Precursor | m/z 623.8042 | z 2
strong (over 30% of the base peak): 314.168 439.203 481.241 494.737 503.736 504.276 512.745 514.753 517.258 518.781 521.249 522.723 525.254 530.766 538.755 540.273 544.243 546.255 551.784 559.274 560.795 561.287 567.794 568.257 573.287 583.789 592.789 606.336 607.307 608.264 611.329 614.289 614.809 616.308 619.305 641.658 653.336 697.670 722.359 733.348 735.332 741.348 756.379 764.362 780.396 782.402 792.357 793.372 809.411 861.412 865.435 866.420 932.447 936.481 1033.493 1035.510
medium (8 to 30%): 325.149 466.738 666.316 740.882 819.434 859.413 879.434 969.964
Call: NVTAGANPM[+15.9949]DLK
Certainty: good, 90%
Close rivals: none found
Modifications: oxidation on M9; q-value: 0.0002; Measured neutral mass: 1245.594 Da; Order taken from the database: N1-V2, G5-A6, P8-K12
Annotation: 619.305: y5; 733.348: y6; 861.412: y8; 932.447: y9; 466.738: y9²⁺; 1033.493: y10; 517.258: y10²⁺; 614.809: precursor-H2O²⁺

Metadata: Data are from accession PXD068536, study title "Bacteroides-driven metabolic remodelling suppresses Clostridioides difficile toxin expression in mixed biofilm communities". The origin of the sample is Phocaeicola dorei CL02T00C15. Biofilms in SAB+ medium under anaerobic conditions; tryptic digestion; label-free nanoLC (C18 PepSep) coupled to timsTOF Pro in DDA-PASEF mode. Conditions of this sample: strain: CL02T00C15; medium: SAB+ broth. Enzyme: trypsin. For these measurements the instrument was timsTOF Pro.